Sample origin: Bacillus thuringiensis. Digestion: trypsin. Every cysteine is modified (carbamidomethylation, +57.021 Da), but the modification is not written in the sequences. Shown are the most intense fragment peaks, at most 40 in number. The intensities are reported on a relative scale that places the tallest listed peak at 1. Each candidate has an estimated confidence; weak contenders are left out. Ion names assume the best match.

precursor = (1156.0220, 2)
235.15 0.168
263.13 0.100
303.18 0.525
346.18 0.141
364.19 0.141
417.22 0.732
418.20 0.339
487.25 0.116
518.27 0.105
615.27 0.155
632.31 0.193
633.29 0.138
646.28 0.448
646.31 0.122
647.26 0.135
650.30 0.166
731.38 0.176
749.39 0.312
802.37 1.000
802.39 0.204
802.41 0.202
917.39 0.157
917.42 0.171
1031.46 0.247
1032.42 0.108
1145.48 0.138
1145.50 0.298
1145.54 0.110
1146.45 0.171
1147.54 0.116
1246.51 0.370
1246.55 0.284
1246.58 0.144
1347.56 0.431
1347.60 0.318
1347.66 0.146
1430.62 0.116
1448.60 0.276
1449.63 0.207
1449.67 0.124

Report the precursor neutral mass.
The calculation (m/z − 1.00728) × 2 returns 2310.029 Da.

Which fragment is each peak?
{"y3": 303.18, "y4": 417.22, "y6": 646.28, "y8": 802.37, "y9": 917.39, "y10": 1031.46, "y11": 1145.48, "y12": 1246.55, "y13": 1347.60, "b3": 364.19, "b6": 650.30, "b7": 749.39, "y12-NH3++": 615.27, "y14-H2O": 1430.62, "b3-H2O": 346.18, "b5-H2O": 518.27, "b6-H2O": 632.31, "b6-NH3": 633.29, "b7-H2O": 731.38, "a2": 235.15, "precursor-NH3++": 1147.54}

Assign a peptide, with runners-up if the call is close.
{"VYTATNVNTTTNNDGVNDNGAR": "99%"}

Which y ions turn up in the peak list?
y3, y4, y6, y8, y9, y10, y11, y12 and y13.

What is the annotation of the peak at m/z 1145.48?
Peak m/z 1145.48 -> y11: the last 11 residues (NNDGVNDNGAR), charge 1+.

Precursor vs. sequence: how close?
We calculate m/z 1156.0309, so the error is -7.7 ppm.